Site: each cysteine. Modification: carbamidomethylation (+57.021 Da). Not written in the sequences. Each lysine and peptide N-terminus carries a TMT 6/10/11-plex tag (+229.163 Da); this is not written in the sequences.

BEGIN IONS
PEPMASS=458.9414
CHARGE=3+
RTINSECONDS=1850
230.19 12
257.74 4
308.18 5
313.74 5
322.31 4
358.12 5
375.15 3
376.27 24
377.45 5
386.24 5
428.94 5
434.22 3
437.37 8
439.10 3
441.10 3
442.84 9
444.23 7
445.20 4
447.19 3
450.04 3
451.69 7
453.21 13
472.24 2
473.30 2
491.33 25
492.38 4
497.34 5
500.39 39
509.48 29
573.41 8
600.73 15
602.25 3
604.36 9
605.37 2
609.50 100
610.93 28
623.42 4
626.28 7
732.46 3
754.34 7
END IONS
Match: QREQLDK
Probability: 99%
Explained intensity: 40%
Bonds covered: 5 of 6
Source protein: Golgi membrane protein 1 (GOLM1, Q8NBJ4)
Protein positions: 77-83
Precursor neutral mass: 1373.802 Da
Order not shown by the fragments: R2-E3
Peak annotations:
- y1, 376.27
- y2, 491.33
- y3, 604.36
- y4, 732.46
- y6++, 509.48
- b4++, 386.24
- b5++, 442.84
- b6++, 500.39
- b2-NH3, 497.34
- p-H2O+++, 453.21
- y1 isotope, 377.45
- y2 isotope, 492.38
- y3 isotope, 605.37

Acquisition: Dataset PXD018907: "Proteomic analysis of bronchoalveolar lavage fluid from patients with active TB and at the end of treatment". The analysed material came from Homo sapiens. Conditions of this sample: material: bronchoalveolar lavage fluid supernatant; mixed groups: active TB pretreatment and end of treatment in one TMT set; extract: albumin and IgG depleted, C18 StageTip fractionated peptides; fraction: fraction 3. Proteins were cut into peptides with trypsin. The fragmentation method was CID, and the measurements were made on Orbitrap Fusion Lumos. Fragments were measured at unit resolution, so match them within 0.5 m/z.